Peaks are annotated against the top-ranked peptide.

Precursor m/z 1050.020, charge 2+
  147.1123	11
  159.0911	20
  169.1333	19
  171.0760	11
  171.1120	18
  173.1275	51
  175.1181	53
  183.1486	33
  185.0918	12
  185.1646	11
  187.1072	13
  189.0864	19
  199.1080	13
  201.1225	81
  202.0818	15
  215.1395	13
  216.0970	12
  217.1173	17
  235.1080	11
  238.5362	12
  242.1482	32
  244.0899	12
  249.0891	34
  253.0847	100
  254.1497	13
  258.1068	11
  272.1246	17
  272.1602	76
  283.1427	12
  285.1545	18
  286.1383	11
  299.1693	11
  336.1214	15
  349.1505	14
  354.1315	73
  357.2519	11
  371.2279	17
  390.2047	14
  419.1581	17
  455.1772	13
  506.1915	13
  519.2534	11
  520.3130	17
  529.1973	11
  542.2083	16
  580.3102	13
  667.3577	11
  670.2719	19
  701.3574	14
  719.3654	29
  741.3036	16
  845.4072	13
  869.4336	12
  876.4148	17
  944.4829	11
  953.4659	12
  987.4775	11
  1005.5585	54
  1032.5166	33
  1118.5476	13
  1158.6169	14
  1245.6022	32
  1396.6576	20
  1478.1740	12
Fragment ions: 253.08 = y2, 354.13 = y3, 455.18 = y4, 542.21 = y5, 670.27 = y7, 741.30 = y8, 201.12 = b2, 272.16 = b3, 371.23 = b4, 719.37 = b7, 189.09 = y2-CH4SO, 336.12 = y3-H2O, 254.15 = b3-H2O, 701.36 = b7-H2O, 944.48 = b9-NH3, 173.13 = a2, 216.10 = internal GAS, 242.15 = internal LAG, 285.15 = internal LGN, 299.17 = internal NLA, 349.15 = internal SNF
Plausible peptides:
- SIAVSNFLELGNLAGASTTM[Oxidation]S (very strong)
Explained intensity: 47%; Bond coverage: 10 of 20; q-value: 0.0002; Protein match: Immune mapped protein 2 N-terminal domain-containing protein (PTTT1_LOCUS31481, A0A8J9S891); Residues: 167-187; Taxon: Phaeodactylum tricornutum; Measured neutral mass: 2098.025 Da

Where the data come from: The material is from Phaeodactylum tricornutum. The sample: material: cells. Protein cleavage by trypsin. Data were collected on Q Exactive Plus.